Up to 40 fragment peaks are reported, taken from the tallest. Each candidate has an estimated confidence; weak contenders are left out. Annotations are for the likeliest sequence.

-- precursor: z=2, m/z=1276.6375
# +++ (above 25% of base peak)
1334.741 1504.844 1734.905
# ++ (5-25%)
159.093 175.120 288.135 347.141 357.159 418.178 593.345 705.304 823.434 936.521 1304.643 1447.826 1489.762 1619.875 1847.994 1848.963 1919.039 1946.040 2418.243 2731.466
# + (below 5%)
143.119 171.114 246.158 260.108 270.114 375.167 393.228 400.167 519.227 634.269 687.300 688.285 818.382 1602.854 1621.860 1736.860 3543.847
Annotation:
175.12,y1+ +R
246.16,y2+ +A
393.23,y3+ +F
593.35,y5+ +SL
823.43,y7+ +TE
936.52,y8+ +I
1334.74,y12+
1447.83,y13+ +I
1504.84,y14+ +G
1619.88,y15+ +N(+0.98)
1734.91,y16+ +D
1847.99,y17+ +I
1919.04,y18+ +A
288.14,b2+ +WT
375.17,b3+ +S
634.27,b5+ +MQ
705.30,b6+ +A
818.38,b7+ +I
1602.85,y15-NH3+
357.16,b3-H2O+
687.30,b6-H2O+
688.29,b6-NH3+
143.12,int. GI-CO
171.11,int. GI
260.11,int. MQ
347.14,int. SMQ
418.18,int. SMQA
159.09,immonium W
Assignment: WTSMQAIDN(+0.98)GIPSTIITESLFAR (0.99)
Monoisotopic mass: 2551.2628 Da
Bond coverage: 15 of 22
Source protein: 6-phosphogluconate dehydrogenase, NAD(+)-dependent, decarboxylating (gntZ, P12013)
Stretches of unproven order: W1-T2, M4-Q5, P12-I15, T17-E18, S19-L20

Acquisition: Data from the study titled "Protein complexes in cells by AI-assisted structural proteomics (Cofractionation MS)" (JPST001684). Organism of origin: Bacillus subtilis subsp. subtilis str. 168. Experimental condition: strain: 168. Digestion was done with trypsin. The peptides were measured on Q Exactive.